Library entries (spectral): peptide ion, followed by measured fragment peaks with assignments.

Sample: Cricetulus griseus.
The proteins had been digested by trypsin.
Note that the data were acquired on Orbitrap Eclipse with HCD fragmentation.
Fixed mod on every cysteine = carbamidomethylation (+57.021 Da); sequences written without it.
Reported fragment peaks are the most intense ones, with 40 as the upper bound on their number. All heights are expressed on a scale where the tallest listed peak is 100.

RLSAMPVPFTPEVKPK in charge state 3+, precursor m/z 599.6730
```
[155.080,8]
[169.133,9]
[175.119,7]
[185.128,12]
[199.180,7]
[217.133,15] "int(PF-CO)"
[223.108,10]
[227.102,7] "int(PE)"
[244.164,18] "y2"
[245.128,21] "int(PF)"
[272.171,8]
[284.196,12]
[326.172,10] "int(PEV)"
[328.678,11] "b6²⁺"
[346.176,17] "int(PFT)"
[349.215,12] "y6²⁺"
[428.261,11] "b4"
[454.267,9] "int(PEVK)"
[492.292,30]
[512.795,8] "y9-H2O²⁺"
[521.798,25] "y9²⁺"
[559.301,100] "b5"
[590.290,6]
[618.265,12]
[626.325,7]
[690.349,21]
[697.423,44] "y6"
[727.425,42] "a7"
[733.908,6]
[755.422,82] "b7"
[798.471,20] "y7"
[799.464,12]
[803.433,23]
[827.509,8]
[886.524,24]
[916.515,14]
[927.484,8]
[945.543,12] "y8"
[985.512,6]
[1042.590,49] "y9"
```
Confidence: high

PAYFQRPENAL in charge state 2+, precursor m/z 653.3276
```
[136.075,47] "imm(Y)"
[141.102,67] "a2"
[147.112,25]
[157.096,16]
[169.097,84] "b2"
[173.128,11]
[175.118,11]
[185.092,14]
[201.123,16]
[228.133,12]
[235.144,20]
[244.093,15] "int(EN)"
[262.083,12]
[272.123,25]
[332.160,28] "b3"
[343.158,28]
[378.164,13]
[493.769,33]
[552.265,11] "b9²⁺"
[552.766,12] "b9²⁺ iso1"
[587.784,11] "b10²⁺"
[632.279,36]
[643.384,11]
[699.383,12] "y6"
[743.376,15]
[751.400,33]
[751.904,100]
[793.413,10]
[827.437,31] "y7"
[889.478,14]
[908.487,11]
[932.437,16]
[955.552,10]
[957.491,19]
[974.501,48] "y8"
[986.533,18]
[1104.552,12]
[1105.542,11]
[1137.564,69] "y9"
[1208.600,39] "y10"
```
Confidence: high